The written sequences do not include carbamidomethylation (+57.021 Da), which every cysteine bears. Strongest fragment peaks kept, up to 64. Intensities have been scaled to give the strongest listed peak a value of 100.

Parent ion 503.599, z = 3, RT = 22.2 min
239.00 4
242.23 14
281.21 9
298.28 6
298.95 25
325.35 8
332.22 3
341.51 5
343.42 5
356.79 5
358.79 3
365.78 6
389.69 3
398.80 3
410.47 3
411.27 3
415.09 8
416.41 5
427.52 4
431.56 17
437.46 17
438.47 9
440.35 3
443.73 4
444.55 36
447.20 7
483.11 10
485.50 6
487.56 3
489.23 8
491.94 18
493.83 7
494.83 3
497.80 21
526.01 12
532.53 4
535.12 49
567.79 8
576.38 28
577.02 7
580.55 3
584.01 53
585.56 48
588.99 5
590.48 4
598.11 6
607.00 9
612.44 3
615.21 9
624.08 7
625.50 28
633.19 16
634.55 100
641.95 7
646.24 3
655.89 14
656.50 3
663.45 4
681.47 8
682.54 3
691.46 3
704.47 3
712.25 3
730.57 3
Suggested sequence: TPGRVS[Phospho]TPTGSKLK
Confidence: 45%
Other contenders: TPGRVST[Phospho]PTGSKLK, 45%
Protein's organism: Arabidopsis thaliana
Neutral mass: 1507.775 Da
Peaks accounted for, assuming the first:
730.57: y7
655.89: y12^2+
489.23: b9^2+
625.50: b12^2+
242.23: y2-H2O
607.00: y12-H3PO4^2+
389.69: b8-H3PO4^2+
440.35: b9-H3PO4^2+
576.38: b12-H3PO4^2+
633.19: b13-H3PO4^2+ or y6
497.80: precursor-H2O^3+

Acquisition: Origin (species): Arabidopsis thaliana. Sample details: material: recombinant phototropin2 protein; genotype: wild type Phot2. Enzyme used for proteolysis: trypsin. Spectra were recorded on LTQ Orbitrap using CID fragmentation. Low-resolution MS/MS; allow 0.5 m/z on fragment masses.